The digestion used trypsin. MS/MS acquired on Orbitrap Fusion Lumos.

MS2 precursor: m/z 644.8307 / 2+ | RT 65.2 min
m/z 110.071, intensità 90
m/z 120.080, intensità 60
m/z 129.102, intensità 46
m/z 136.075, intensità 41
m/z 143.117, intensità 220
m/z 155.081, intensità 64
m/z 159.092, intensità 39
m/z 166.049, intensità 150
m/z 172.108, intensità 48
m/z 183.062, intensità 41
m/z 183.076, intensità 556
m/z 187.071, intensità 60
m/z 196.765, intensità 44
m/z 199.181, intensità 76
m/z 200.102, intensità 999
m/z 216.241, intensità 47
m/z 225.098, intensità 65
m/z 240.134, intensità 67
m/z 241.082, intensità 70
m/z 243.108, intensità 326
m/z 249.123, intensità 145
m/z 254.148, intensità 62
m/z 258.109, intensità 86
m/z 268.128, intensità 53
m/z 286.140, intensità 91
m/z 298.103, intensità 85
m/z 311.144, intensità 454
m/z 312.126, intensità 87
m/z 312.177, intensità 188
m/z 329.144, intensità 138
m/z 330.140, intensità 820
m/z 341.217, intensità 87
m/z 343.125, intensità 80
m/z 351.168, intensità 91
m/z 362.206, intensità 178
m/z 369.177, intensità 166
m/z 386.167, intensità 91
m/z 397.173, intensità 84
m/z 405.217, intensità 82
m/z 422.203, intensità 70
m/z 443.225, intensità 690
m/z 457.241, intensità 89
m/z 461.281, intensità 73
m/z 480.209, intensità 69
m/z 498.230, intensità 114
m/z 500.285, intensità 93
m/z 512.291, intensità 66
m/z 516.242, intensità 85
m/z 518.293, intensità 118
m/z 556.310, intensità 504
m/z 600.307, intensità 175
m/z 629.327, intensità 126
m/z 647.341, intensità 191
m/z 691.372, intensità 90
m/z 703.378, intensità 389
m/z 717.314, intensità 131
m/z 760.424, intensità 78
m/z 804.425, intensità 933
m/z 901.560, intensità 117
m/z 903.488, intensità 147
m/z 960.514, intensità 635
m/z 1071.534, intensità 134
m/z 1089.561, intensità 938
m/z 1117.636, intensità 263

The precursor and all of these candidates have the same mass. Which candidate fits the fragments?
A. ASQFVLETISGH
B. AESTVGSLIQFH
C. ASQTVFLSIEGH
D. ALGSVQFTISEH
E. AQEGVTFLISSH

Final answer: E, AQEGVTFLISSH. Looking at matched b and y ions, we get 0 for A, 0 for B, 0 for C, 3 for D and 12 for E.

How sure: almost certain
Ions assigned: 243.108 [y_2+], 330.140 [y_3+], 443.225 [y_4+], 556.310 [y_5+], 703.378 [y_6+], 804.425 [y_7+], 903.488 [y_8+], 960.514 [y_9+], 1089.561 [y_10+], 200.102 [b_2+], 329.144 [b_3+], 386.167 [b_4+], 225.098 [y_2-H2O+], 312.126 [y_3-H2O+], 1071.534 [y_10-H2O+], 600.307 [y_11-H2O++], 183.076 [b_2-NH3+], 172.108 [a_2+], 187.071 [internal-EG], 249.123 [internal-TF], 258.109 [internal-QE], 268.128 [internal-EGV-H2O], 286.140 [internal-EGV], 362.206 [internal-TFL], 110.071 [imm. H], 120.080 [imm. F]